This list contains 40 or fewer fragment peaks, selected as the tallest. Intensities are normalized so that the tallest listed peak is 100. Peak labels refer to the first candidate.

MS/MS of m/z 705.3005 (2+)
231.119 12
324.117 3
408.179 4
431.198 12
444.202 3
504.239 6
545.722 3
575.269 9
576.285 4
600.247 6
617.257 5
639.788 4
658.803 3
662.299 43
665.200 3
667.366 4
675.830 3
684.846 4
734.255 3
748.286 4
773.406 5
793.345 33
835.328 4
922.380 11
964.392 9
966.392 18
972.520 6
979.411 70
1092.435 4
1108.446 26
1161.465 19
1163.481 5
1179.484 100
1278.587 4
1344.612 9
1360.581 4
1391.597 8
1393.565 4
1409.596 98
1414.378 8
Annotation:
504.239 → y4
575.269 → y5
662.299 → y6
793.345 → y7
922.380 → y8
979.411 → y9
1108.446 → y10
1179.484 → y11
1278.587 → y12
639.788 → y12++
231.119 → b2
431.198 → b4
617.257 → b6
748.286 → b7
835.328 → b8
545.722 → y10-H2O++
1161.465 → y11-H2O
1409.596 → precursor
Possible sequences:
1) MVAEGEMSAEEAR | 0.99
Monoisotopic mass: 1408.5963 Da; Mass error: -7.0 ppm; Share of listed intensity explained: 80%; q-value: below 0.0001; Species: Periconia digitata; Measured neutral mass: 1408.586 Da; Order not shown by the fragments: E10-R13

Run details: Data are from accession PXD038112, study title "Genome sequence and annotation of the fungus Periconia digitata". The material is from Periconia digitata. Conditions of this sample: strain: Y3 (CNCM I-4278); material: mycelium. The peptides result from digestion with trypsin. The peptides were measured on timsTOF Pro.